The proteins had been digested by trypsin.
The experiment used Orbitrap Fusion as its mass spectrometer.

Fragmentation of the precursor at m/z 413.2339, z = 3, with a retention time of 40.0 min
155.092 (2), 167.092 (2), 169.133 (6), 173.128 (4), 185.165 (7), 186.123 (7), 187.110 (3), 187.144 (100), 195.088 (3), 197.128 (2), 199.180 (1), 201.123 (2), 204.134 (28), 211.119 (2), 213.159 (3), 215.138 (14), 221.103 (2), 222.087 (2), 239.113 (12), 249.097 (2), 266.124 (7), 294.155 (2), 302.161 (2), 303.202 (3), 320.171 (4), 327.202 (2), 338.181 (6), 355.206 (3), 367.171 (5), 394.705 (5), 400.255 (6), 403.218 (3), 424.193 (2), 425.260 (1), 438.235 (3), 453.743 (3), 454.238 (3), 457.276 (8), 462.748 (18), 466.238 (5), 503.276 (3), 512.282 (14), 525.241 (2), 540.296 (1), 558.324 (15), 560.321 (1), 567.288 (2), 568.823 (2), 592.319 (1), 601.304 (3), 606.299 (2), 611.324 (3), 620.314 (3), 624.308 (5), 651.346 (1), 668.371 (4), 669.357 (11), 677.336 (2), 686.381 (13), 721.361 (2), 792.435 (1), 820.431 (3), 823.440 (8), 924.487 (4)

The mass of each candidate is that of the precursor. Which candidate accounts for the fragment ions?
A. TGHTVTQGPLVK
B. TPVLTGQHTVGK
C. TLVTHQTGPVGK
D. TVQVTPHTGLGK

Which one? C, TLVTHQTGPVGK.

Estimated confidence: 0.99
Ions assigned: y2+ (204.13), y3+ (303.20), y4+ (400.26), y5+ (457.28), y6+ (558.32), y7+ (686.38), y8+ (823.44), y9+ (924.49), y9++ (462.75), y10++ (512.28), y11++ (568.82), b2+ (215.14), y2-H2O+ (186.12), y2-NH3+ (187.11), y7-H2O+ (668.37), y7-NH3+ (669.36), y8-H2O++ (403.22), y9-H2O++ (453.74), y9-NH3++ (454.24), y10-H2O++ (503.28), b2-H2O+ (197.13), b8-H2O+ (820.43), a2+ (187.14), internal VT-CO (173.13), internal LV-CO (185.17), internal VT (201.12), internal TH-CO (211.12), internal LV (213.16), internal TH-H2O (221.10), internal TH (239.11), internal HQ (266.12), internal VTH-H2O (320.17), internal VTH (338.18), internal THQ (367.17), internal HQTG (424.19), internal VTHQ (466.24)